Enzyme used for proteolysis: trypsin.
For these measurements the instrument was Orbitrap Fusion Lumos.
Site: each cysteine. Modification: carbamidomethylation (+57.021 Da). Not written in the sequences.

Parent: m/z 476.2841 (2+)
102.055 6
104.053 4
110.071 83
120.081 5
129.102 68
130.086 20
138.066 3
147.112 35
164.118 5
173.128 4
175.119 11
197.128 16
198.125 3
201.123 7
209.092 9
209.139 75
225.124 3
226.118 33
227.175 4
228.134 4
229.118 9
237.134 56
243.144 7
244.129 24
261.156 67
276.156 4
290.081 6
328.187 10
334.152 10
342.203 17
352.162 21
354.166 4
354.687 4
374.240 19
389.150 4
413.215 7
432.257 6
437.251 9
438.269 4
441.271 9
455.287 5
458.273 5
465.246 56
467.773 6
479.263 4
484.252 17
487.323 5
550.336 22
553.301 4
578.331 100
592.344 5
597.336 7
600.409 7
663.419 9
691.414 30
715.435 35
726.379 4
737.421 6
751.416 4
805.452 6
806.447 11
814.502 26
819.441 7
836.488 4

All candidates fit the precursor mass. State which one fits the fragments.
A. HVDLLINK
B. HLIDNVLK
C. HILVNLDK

A. For the b and y ions, the match counts are 13 for A, 4 for B and 3 for C.

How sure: very high, 99%
What each peak is: 110.071 -> imm(H); 129.102 -> y1-H2O+; 130.086 -> y1-NH3+; 147.112 -> y1+; 201.123 -> int DL-CO; 209.139 -> a2+; 227.175 -> int LL; 228.134 -> int IN; 229.118 -> int DL; 237.134 -> b2+; 243.144 -> y2-H2O+; 244.129 -> y2-NH3+; 261.156 -> y2+; 328.187 -> int VDL; 334.152 -> b3-H2O+; 342.203 -> int DLL; 352.162 -> b3+; 374.240 -> y3+; 437.251 -> a4+; 441.271 -> int VDLL; 455.287 -> int DLLI; 465.246 -> b4+; 467.773 -> p-NH3++; 487.323 -> y4+; 550.336 -> a5+; 578.331 -> b5+; 600.409 -> y5+; 663.419 -> a6+; 691.414 -> b6+; 715.435 -> y6+; 805.452 -> b7+; 814.502 -> y7+